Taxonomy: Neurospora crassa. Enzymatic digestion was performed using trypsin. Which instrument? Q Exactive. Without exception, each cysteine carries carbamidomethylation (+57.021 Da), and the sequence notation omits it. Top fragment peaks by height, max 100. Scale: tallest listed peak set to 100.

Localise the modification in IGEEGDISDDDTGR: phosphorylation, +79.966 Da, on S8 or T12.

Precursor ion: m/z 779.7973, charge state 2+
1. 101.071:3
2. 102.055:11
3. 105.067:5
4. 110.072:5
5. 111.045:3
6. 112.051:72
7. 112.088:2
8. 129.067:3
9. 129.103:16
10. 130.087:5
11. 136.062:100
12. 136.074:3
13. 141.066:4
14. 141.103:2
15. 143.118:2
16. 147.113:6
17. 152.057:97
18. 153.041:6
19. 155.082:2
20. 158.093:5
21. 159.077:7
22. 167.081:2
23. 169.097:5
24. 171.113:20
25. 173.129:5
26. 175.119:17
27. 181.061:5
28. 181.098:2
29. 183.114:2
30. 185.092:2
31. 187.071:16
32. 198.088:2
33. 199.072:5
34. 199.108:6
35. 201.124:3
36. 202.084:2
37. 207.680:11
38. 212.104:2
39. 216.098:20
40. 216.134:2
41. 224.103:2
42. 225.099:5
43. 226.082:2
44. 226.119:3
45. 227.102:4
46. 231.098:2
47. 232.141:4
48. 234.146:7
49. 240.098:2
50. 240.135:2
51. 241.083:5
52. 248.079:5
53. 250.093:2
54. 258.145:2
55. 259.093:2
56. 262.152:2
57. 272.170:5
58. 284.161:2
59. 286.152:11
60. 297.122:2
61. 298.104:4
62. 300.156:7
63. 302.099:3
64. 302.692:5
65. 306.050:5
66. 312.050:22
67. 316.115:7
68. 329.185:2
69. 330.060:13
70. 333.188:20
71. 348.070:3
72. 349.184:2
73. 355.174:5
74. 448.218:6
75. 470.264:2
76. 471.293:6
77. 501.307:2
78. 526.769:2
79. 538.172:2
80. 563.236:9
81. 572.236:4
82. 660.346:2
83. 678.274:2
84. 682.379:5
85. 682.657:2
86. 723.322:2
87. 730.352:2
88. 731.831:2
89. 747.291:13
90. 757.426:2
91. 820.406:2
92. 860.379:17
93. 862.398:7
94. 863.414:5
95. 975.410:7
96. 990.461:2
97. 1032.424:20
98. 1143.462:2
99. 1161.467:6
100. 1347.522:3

It sits on S8: IGEEGDIS[Phospho]DDDTGR. S8, not T12, is consistent with y3 at 333.188, y4 at 448.218 and y5 at 563.236.

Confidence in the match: almost certain, 99%
Annotated peaks:
y1 175.119
y2 232.141
y3 333.188
y4 448.218
y5 563.236
y6 678.274
b2 171.113
b3 300.156
y1-NH3 158.093
y7-H3PO4 747.291
y8-H3PO4 860.379
y9-H3PO4 975.410
y10-H3PO4 1032.424
y11-H3PO4 1161.467
y13-H3PO4 1347.522
a2 143.118
E immonium 102.055
R-NH3 immonium 112.088